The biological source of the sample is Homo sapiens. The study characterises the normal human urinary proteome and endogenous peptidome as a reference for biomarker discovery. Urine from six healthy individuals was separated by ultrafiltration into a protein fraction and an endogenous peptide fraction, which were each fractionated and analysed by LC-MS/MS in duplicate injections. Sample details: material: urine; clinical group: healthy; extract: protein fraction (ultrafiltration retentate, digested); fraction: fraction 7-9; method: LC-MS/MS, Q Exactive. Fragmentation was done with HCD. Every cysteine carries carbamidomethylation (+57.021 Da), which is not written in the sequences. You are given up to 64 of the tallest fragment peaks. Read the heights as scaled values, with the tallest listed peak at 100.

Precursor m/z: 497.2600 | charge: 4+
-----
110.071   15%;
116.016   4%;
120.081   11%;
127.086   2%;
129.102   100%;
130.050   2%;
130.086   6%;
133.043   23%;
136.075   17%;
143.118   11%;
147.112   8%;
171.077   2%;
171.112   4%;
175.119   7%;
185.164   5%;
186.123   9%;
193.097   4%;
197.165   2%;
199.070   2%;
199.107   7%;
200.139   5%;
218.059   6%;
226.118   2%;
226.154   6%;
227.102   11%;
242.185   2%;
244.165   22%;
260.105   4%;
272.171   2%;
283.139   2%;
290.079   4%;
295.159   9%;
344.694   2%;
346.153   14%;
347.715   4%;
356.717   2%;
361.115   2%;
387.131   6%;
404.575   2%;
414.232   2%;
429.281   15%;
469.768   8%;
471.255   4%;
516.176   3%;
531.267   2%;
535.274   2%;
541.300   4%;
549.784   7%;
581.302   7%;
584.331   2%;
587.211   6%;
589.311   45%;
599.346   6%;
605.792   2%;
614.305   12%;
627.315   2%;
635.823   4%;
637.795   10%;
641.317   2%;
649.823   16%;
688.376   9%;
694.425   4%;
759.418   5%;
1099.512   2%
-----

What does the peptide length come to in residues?
The peptide is 18 residues long.

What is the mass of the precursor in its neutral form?
1985.011 Da; that is (m/z − 1.00728) times 4.

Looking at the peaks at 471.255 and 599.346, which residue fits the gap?
Taking the difference yields 128.091, in agreement with lysine (K), residue mass 128.095.

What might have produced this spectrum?
KAVGDKLPECEAVCGKPK, very high, 99%

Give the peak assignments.
129.102,y1-H2O+
589.311,y5+
133.043,C(cam) immonium
244.165,y2+
649.823,b12++
429.281,y4+
346.153,internal CGK
614.305,b11++
637.795,y11++
295.159,y5++
688.376,y6+
469.768,b9++
147.112,y1+
549.784,b10++
226.154,y2-H2O+
130.086,y1-NH3+
387.131,internal PEC
599.346,b6+
587.211,internal PECEA
759.418,y7+
200.139,b2+
471.255,b5+
347.715,b7-H2O++
694.425,b7-H2O+
516.176,internal PECE
414.232,internal GDKL
344.694,y6++
605.792,b11-NH3++
356.717,b7++
361.115,internal CEA